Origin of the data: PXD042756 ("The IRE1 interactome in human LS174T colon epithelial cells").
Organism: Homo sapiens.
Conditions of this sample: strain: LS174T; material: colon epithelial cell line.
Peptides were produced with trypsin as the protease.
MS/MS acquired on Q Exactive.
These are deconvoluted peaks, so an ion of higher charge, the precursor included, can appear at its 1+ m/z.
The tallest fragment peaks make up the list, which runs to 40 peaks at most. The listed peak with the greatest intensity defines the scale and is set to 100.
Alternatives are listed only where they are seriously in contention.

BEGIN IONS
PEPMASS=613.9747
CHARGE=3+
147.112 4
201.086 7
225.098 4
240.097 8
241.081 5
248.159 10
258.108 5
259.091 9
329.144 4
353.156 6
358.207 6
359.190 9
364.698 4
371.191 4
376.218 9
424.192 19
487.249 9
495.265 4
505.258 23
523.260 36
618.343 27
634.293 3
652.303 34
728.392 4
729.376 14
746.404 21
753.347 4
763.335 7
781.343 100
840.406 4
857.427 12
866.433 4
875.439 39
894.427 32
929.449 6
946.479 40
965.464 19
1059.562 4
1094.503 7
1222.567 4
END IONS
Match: HSQAVEELAEQLEQTK
Estimated confidence: 99%
Precursor mass error: +0.7 ppm
Intensity explained: 99%
Bonds covered: 14 of 15
Organism: Homo sapiens
Stretches of unproven order: H1-S2
Peak identities:
147.112: y_1
248.159: y_2
376.218: y_3
505.258: y_4
618.343: y_5
746.404: y_6
875.439: y_7
946.479: y_8
1059.562: y_9
225.098: b_2
353.156: b_3
424.192: b_4
523.260: b_5
652.303: b_6
781.343: b_7
894.427: b_8
965.464: b_9
1094.503: b_10
1222.567: b_11
358.207: y_3-18
359.190: y_3-17
487.249: y_4-18
728.392: y_6-18
729.376: y_6-17
364.698: y_6-18(2+)
857.427: y_7-18
929.449: y_8-17
634.293: b_6-18
763.335: b_7-18
495.265: a_5
753.347: a_7
866.433: a_8
201.086: AE internal
240.097: EQ-18 internal
241.081: EE-18 internal
258.108: EQ internal
259.091: EE internal
329.144: AEQ internal
371.191: EQL internal